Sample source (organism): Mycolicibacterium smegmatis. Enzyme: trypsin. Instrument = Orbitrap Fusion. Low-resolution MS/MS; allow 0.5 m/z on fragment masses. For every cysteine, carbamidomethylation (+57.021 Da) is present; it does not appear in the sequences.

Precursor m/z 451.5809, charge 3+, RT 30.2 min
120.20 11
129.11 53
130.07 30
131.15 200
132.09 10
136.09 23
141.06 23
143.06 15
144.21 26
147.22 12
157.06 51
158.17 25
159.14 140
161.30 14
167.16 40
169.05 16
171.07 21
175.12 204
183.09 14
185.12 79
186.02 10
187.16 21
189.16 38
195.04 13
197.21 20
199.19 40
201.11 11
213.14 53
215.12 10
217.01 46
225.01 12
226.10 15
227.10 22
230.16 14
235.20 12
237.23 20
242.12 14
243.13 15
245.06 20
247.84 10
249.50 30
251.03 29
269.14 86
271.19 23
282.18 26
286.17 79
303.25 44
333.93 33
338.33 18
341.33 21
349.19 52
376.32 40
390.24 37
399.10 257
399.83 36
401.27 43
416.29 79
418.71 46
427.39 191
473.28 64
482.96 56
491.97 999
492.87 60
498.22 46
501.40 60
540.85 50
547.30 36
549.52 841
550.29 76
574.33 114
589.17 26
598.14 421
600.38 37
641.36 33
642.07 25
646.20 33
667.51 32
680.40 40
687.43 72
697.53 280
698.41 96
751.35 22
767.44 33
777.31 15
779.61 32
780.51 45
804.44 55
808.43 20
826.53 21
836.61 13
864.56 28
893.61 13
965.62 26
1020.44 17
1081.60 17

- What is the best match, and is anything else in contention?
  ASPDERPALLQR
Probability correct: 99%

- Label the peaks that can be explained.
  a2 = 131.15; b2-18 = 141.06; b2 = 159.14; y1 = 175.12; y2 = 303.25; y10(3+) = 399.10; y3 = 416.29; y7(2+) = 427.39; y8(2+) = 491.97; y9(2+) = 549.52; y10(2+) = 598.14; y5 = 600.38; y11(2+) = 641.36; y6 = 697.53; y6 13C = 698.41

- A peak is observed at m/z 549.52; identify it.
  Ion: y9(2+). m/z: 549.52. Corresponds to the last 9 residues (DERPALLQR), charge 2+.

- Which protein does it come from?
  Serine--tRNA ligase (serS, A0R638), residues 62 to 73.

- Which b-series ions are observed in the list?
  b2.